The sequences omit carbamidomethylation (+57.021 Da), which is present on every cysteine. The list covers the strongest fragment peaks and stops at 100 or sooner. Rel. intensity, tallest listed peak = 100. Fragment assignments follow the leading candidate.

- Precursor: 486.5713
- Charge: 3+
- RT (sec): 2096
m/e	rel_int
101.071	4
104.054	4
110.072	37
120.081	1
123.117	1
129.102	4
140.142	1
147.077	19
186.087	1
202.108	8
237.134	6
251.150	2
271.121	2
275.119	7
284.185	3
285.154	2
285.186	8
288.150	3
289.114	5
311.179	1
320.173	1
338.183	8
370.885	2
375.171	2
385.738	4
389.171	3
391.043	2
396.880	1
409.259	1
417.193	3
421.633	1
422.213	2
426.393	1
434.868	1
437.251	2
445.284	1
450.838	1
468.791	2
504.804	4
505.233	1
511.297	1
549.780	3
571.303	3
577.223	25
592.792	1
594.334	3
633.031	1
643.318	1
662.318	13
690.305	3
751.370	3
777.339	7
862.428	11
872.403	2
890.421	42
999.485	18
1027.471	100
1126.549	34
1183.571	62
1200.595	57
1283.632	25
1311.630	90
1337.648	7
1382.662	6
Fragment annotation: 147.077 [y2], 288.150 [b2], 417.193 [b3], 577.223 [b4], 289.114 [b4++], 690.305 [b5], 777.339 [b6], 389.171 [b6++], 890.421 [b7], 1027.471 [b8], 1126.549 [b9], 1183.571 [b10], 1311.630 [b11], 1382.662 [b12], 751.370 [y8-NH3], 271.121 [b2-NH3], 872.403 [b7-H2O], 505.233 [b8-H2O++], 862.428 [a7], 999.485 [a8], 1283.632 [a11], 186.087 [internal GQ], 237.134 [internal HV], 251.150 [internal IH], 285.154 [internal VGQ], 320.173 [internal SIH-H2O], 338.183 [internal SIH], 422.213 [internal HVGQ], 437.251 [internal SIHV], 101.071 [Imm-Q], 104.054 [Imm-M], 110.072 [Imm-H]
Suggested sequence: MRECISIHVGQAG, probability 0.99
Formula: C59H100N20O19S2
Monoisotopic mass: 1456.6915 Da
Error: +0.4 ppm
Intensity explained: 78%
Bond coverage: 11 of 12

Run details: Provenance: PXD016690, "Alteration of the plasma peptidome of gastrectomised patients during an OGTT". Sample organism: Homo sapiens. Plasma (50 µL) precipitated with 80% acetonitrile (with bovine insulin internal standard), supernatant dried under nitrogen, Oasis HLB PRiME SPE cleanup, reconstituted in 0.1% formic acid; LC-MS on Q Exactive Plus. Conditions of this sample: material: blood plasma; extract: acetonitrile precipitation and HLB solid-phase extraction (peptides). Prep note: protease digestion skipped.